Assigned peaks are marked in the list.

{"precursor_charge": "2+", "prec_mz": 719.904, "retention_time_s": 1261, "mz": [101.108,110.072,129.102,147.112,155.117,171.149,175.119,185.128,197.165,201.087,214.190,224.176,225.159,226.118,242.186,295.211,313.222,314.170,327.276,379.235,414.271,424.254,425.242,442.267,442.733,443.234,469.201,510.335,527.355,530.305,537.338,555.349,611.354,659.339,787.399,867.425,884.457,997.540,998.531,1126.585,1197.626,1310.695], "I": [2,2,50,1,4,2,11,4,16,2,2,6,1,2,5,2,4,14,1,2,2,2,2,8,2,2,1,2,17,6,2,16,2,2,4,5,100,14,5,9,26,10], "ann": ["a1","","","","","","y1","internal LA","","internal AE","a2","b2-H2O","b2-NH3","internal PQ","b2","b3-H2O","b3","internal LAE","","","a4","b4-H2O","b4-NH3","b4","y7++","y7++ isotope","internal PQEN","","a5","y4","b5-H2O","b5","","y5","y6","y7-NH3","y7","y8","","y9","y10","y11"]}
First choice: KLAEIPQENIQR
Confidence: secure, 99%
Molecular formula: C62H107N19O20
Cleavages seen: 9 of 11
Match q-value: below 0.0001

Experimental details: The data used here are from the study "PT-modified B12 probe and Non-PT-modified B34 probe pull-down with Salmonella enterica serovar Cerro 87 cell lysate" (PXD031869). The sample was sourced from Salmonella enterica subsp. enterica serovar Cerro. Sample details: strain: Cerro 87; material: cell lysate pull-down; medium: LB; treatment: PT-modified DNA probe B12 pull-down. Proteolysis: trypsin. Run on Q Exactive.